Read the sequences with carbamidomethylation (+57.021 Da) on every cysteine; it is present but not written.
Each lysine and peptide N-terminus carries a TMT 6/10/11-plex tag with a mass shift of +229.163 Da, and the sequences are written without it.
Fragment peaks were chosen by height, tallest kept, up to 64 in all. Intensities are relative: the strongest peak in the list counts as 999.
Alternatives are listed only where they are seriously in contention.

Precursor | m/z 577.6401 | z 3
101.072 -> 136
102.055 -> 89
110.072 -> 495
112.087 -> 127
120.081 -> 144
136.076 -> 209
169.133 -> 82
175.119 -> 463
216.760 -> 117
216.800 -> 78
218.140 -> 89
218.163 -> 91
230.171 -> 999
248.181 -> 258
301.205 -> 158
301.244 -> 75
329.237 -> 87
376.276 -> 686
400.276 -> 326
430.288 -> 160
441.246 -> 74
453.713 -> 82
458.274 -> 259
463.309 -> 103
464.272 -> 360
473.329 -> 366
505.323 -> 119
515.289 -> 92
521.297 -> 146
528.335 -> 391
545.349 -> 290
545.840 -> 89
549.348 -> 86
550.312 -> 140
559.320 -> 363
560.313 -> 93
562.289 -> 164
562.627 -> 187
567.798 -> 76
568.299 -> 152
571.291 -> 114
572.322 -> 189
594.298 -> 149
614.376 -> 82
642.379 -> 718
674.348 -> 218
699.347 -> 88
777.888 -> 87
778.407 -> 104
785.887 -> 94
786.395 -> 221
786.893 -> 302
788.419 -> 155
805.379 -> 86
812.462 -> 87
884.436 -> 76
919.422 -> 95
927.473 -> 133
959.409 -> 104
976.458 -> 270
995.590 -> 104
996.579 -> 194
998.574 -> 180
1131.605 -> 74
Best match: AVQNIGNMDTPVSR
Est. probability: 0.99
Elemental formula: C69[13C]4H124N21[15N]O24S | Theoretical neutral mass: 1729.8984 Da | Precursor mass error: +0.0 ppm | Bond coverage: 11 of 13 | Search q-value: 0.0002 | Source protein: RAS p21 protein activator 4 (Rasa4, D3ZQH9) | Residues: 571-584 | Species: Rattus norvegicus | Residues whose order the peaks leave open: P11-S13
Ions assigned:
- 101.07: Imm-Q
- 112.09: Imm-R-NH3
- 175.12: y1+
- 230.17: tag ion
- 301.21: b1+
- 400.28: b2+
- 441.25: y4-NH3+
- 458.27: y4+
- 528.34: b3+
- 559.32: y5+
- 642.38: b4+
- 674.35: y6+
- 805.38: y7+
- 919.42: y8+
- 976.46: y9+

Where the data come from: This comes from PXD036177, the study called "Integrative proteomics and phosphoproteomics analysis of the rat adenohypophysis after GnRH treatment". organism=Rattus norvegicus. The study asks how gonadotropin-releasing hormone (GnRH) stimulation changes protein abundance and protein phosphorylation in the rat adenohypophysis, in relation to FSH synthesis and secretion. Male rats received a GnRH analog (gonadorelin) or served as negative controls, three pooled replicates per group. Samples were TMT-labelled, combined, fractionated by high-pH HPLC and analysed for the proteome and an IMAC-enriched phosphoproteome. The enzyme used for digestion was trypsin. Measured on Q Exactive HF (HCD).